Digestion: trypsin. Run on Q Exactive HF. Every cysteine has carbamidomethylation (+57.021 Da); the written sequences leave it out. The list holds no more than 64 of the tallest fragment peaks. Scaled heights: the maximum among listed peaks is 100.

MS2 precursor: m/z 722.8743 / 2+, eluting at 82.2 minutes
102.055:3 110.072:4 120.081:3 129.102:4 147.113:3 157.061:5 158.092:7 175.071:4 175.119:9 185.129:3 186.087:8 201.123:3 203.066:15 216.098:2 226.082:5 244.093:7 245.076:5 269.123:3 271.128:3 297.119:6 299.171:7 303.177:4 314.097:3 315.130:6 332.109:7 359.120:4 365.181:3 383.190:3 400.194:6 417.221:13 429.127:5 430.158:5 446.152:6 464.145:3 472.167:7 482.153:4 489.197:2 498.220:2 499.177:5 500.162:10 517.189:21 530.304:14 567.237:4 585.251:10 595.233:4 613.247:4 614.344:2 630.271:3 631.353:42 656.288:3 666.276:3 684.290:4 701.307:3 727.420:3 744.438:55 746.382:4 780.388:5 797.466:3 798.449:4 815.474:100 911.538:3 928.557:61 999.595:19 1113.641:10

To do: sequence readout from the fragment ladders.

The precursor's neutral mass is 1443.734 Da, given m/z 722.8743 and charge 2+.

y fragments, read from the C-terminus, starting with one water and one proton (19.018):
y1 175.119: +156.101 = R
y2 303.177: +128.058 = Q
y3 417.221: +114.044 = N
y4 530.304: +113.083 = L/I
y5 631.353: +101.049 = T
y6 744.438: +113.085 = L/I
y7 815.474: +71.036 = A
y8 928.557: +113.083 = L/I
y9 999.595: +71.038 = A
y10 1113.641: +114.046 = N
Spacing between the final y ion and MH+: 331.10 = an open gap

b ions: N-terminus first, starting mass one proton (1.007):
b2 203.066: +202.059 = a gap, perhaps A + M, or D + S
b3 332.109: +129.043 = E
b4 446.152: +114.043 = N
b5 517.189: +71.037 = A
b6 630.271: +113.082 = L/I
b7 701.307: +71.036 = A

The steps fix <gap 202.059>ENALALTLNQR, where a mass stands for residues that they leave open. Leu and Ile weigh the same, so both are written L.

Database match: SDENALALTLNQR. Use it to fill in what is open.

- SD: calculated 202.059, observed 202.059
Peptide mass: 1443.732 Da (calculated).

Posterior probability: 99%
Ion assignments: y1 = 175.119 | y2 = 303.177 | y3 = 417.221 | y4 = 530.304 | y5 = 631.353 | y6 = 744.438 | y7 = 815.474 | y8 = 928.557 | y9 = 999.595 | y10 = 1113.641 | b2 = 203.066 | b3 = 332.109 | b4 = 446.152 | b5 = 517.189 | b6 = 630.271 | b7 = 701.307 | y1-NH3 = 158.092 | y3-NH3 = 400.194 | y7-H2O = 797.466 | y7-NH3 = 798.449 | y8-NH3 = 911.538 | b3-H2O = 314.097 | b4-NH3 = 429.127 | b5-H2O = 499.177 | b5-NH3 = 500.162 | b6-NH3 = 613.247 | b7-NH3 = 684.290 | a2 = 175.071 | a5 = 489.197 | internal-AL = 185.129 | internal-NA = 186.087 | internal-EN-CO = 216.098 | internal-EN-H2O = 226.082 | internal-EN = 244.093 | internal-DE = 245.076 | internal-ENA-H2O = 297.119 | internal-NAL = 299.171 | internal-ENA = 315.130 | internal-DEN = 359.120 | internal-DENA = 430.158 | immonium E = 102.055